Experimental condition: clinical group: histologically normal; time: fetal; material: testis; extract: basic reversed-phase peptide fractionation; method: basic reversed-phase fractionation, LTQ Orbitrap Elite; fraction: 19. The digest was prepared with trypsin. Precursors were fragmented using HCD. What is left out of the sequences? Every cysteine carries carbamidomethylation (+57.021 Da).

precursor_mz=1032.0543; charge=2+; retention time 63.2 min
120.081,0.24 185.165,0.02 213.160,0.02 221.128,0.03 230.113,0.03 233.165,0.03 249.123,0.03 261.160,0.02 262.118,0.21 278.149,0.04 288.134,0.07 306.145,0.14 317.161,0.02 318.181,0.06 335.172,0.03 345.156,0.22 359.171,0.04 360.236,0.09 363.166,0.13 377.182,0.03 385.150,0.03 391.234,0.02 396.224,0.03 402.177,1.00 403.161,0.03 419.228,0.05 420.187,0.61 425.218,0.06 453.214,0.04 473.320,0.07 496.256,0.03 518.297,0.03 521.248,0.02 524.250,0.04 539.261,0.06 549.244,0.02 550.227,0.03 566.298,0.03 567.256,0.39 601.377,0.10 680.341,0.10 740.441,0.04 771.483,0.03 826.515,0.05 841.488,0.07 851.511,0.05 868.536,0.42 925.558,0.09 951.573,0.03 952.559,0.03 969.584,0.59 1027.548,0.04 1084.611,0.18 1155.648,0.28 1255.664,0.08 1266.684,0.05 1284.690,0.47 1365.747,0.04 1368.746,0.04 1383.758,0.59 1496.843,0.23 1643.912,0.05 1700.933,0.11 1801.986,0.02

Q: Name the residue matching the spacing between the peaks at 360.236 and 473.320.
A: Between the peaks lies a gap of 113.084, matching leucine or isoleucine (L/I), for which the residue mass is 113.084.

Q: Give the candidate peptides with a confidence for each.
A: (+43.01)-AFTGFIVEADTPGIQIGRK
Match probability: 99%

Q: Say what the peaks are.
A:
ion	m/z
y3	360.236
y4	473.320
y5	601.377
y7	771.483
y8	868.536
y9	969.584
y10	1084.611
y11	1155.648
y12	1284.690
y13	1383.758
y14	1496.843
y15	1643.912
y16	1700.933
y17	1801.986
b2	262.118
b3	363.166
b4	420.187
b5	567.256
b6	680.341
y8-NH3	851.511
y9-H2O	951.573
y9-NH3	952.559
y12-H2O	1266.684
y13-H2O	1365.747
b3-H2O	345.156
b4-H2O	402.177
b5-H2O	549.244
a3	335.172
a5	539.261
internal-IV-CO	185.165
internal-IV	213.160
internal-FT-CO	221.128
internal-FI-CO	233.165
internal-FT	249.123
internal-FI	261.160
internal-FTG-H2O	288.134
internal-FTG	306.145
internal-GFI	318.181
internal-PGIQ	396.224
internal-TGFI	419.228
internal-FTGF	453.214
Imm-F	120.081

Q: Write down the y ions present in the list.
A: y3, y4, y5, y7, y8, y9, y10, y11, y12, y13, y14, y15, y16 and y17.

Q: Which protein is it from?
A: Medium-chain specific acyl-CoA dehydrogenase, mitochondrial (ACADM, P11310), residues 218 to 236.

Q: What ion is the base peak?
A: m/z 402.177 represents b4-H2O, namely the first 4 residues (AFTG), charge 1+ after loss of water.

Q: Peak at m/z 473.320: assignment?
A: m/z 473.320 is identified as y4, representing the last 4 residues (IGRK), charge 1+.